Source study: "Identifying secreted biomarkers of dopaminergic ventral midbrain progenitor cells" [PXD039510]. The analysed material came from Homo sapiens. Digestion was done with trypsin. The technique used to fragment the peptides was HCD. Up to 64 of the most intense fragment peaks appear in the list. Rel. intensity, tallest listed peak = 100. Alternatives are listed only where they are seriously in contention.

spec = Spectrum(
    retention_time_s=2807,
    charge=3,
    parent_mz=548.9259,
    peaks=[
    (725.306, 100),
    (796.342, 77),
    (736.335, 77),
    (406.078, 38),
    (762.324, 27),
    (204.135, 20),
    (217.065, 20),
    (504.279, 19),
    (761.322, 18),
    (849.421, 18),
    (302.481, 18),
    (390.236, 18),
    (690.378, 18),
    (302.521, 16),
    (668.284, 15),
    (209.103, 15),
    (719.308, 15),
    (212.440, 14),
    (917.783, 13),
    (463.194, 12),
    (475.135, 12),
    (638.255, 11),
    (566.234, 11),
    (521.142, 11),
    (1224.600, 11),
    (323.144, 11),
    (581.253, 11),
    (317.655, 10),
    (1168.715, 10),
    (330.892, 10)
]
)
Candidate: AHNQDLGLAGSC[+119.0041]LAR
Match probability: 0.85
Mods: cysteinylation on C12
Chemical formula: C65H109N23O23S2
Bond coverage: 8 of 14
Protein match: Collagen alpha-2(IV) chain (COL4A2, P08572)
Organism: Homo sapiens
Precursor neutral mass: 1643.756 Da
Stretches of unproven order: A1-H2, Q4-D5, L6-G7, C12-R15
Matched peaks:
b2: 209.103
b3: 323.144
b5: 566.234
y4: 581.253
y5: 668.284
b7-NH3: 719.308
y6: 725.306
b7: 736.335
y7: 796.342
b8: 849.421